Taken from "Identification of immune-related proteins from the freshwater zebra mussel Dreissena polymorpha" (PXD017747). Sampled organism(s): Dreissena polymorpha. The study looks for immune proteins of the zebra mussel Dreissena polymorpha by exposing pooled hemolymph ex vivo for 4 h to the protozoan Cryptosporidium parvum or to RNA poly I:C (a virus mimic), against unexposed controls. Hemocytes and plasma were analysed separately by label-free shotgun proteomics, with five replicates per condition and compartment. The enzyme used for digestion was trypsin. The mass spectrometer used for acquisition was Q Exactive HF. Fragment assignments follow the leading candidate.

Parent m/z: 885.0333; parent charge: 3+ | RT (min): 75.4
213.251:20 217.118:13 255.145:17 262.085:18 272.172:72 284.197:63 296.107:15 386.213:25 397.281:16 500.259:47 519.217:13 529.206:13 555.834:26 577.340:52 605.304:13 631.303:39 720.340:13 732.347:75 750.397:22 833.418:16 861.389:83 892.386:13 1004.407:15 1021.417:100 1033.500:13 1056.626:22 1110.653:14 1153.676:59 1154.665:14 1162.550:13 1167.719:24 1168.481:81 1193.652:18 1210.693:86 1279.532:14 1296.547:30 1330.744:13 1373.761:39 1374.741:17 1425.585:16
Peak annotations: 272.172 -> y2 +PR | 386.213 -> y3 +N | 500.259 -> y4 +N | 631.303 -> y5 +M | 732.347 -> y6 +T | 861.389 -> y7 +E | 1021.417 -> y8 +C(cam) | 1168.481 -> y9 +F | 1296.547 -> y10 +Q | 1425.585 -> y11 +E | 255.145 -> y2-NH3 | 1004.407 -> y8-NH3 | 1279.532 -> y10-NH3 | 529.206 -> b5-H2O | 262.085 -> TC(cam) internal
Best candidate: GSSWEGSLTC(cam)YEQFC(cam)ETMNNPR, 90%
Modifications: carbamidomethylation on C10 and carbamidomethylation on C15
Error: +3.8 ppm
Matched intensity: 51%
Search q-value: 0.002
Protein's organism: Dreissena polymorpha
Observed mass: 2652.078 Da